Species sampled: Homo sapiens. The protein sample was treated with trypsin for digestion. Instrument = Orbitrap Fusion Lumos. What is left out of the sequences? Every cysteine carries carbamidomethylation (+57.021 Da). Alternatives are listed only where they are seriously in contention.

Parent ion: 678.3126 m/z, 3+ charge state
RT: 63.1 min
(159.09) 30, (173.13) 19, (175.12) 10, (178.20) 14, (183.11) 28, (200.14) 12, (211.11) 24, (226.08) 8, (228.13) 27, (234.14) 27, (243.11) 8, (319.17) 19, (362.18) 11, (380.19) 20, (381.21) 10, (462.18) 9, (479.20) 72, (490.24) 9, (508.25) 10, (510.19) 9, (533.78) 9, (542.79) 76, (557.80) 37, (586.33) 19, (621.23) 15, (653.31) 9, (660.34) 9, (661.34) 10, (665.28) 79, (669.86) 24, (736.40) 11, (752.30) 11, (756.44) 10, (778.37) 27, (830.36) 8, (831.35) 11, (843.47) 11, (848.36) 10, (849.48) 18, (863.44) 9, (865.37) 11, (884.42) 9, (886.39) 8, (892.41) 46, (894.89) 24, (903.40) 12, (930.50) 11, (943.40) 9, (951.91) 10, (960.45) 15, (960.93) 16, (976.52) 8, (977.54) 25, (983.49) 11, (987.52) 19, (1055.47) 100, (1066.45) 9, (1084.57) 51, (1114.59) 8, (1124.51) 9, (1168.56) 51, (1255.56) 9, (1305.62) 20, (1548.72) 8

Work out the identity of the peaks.
- W immonium, 159.09
- y1, 175.12
- a2, 200.14
- b2-NH3, 211.11
- b2, 228.13
- int NQ, 243.11
- y3, 319.17
- y4-NH3, 462.18
- y4, 479.20
- int ENEH, 510.19
- y10++, 653.31
- y5, 665.28
- y6, 778.37
- y13-H2O++, 830.36
- b7-NH3, 848.36
- b7, 865.37
- y7, 892.41
- y14-NH3++, 894.89
- y14++, 903.40
- y15-NH3++, 951.91
- b8-H2O, 960.45
- y8, 1055.47
- b9-NH3, 1124.51
- y9, 1168.56
- b10, 1255.56
- y10, 1305.62
- y12, 1548.72

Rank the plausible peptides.
LNQENEHIYNLWCSGR
Confidence: 0.99
Apparently also in the isolation window: ELHQLQNLFSK, 2+, precursor 678.87. Ions: y2 234.14, b3 380.19, y3 381.21, b4 508.25, y6 736.40, y7 849.48, b7 863.44, b8 976.52, y8 977.54